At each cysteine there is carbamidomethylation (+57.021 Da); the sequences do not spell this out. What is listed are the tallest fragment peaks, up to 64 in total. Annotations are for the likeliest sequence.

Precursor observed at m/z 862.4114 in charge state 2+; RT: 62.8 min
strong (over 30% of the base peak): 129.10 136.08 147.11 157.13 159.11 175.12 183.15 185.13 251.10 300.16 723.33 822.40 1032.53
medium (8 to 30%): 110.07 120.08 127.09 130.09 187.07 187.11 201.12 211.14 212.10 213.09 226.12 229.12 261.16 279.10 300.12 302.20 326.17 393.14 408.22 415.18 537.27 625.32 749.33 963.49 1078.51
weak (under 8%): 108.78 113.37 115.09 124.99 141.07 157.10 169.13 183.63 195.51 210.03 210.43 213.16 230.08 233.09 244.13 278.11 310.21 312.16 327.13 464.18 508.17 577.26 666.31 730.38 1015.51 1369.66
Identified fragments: y1+ 147.11, y2+ 261.16, y3+ 408.22, y4+ 537.27, y5+ 666.31, y6+ 723.33, y7+ 822.40, y9+ 1032.53, b2+ 185.13, b3+ 300.16, b5+ 577.26, y1-H2O+ 129.10, y1-NH3+ 130.09, y2-NH3+ 244.13, y9-NH3+ 1015.51, a2+ 157.13, VG internal 157.10, PI-CO internal 183.15, GE internal 187.07, ID-CO internal 201.12, PI internal 211.14, DP internal 213.09, IV internal 213.16, ID internal 229.12, ND internal 230.08, DY-CO internal 251.10, YN internal 278.11, DY internal 279.10, PIV internal 310.21, DPI internal 326.17, NDP internal 327.13, DYN internal 393.14, VGEE internal 415.18, DYND internal 508.17, PIVGEE internal 625.32, F immonium 120.08, Y immonium 136.08
Candidates: {"AIDYNDPIVGEEFNK": 0.99}
Elemental formula: C77H114N18O27; Share of listed intensity explained: 78%; Backbone bonds with an ion: 11 of 14; Species: Phaeodactylum tricornutum; Precursor neutral mass: 1722.808 Da; Peptide ends: one end was not made by the enzyme

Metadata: Source species: Phaeodactylum tricornutum. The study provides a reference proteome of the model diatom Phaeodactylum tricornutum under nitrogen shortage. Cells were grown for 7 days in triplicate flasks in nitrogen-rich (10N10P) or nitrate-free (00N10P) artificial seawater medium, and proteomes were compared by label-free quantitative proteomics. Experimental condition: strain: Pt1 CCMP2561; material: cells; time: 7 days. Proteolysis: trypsin. Mass spectrometer Q Exactive HF, fragmentation HCD.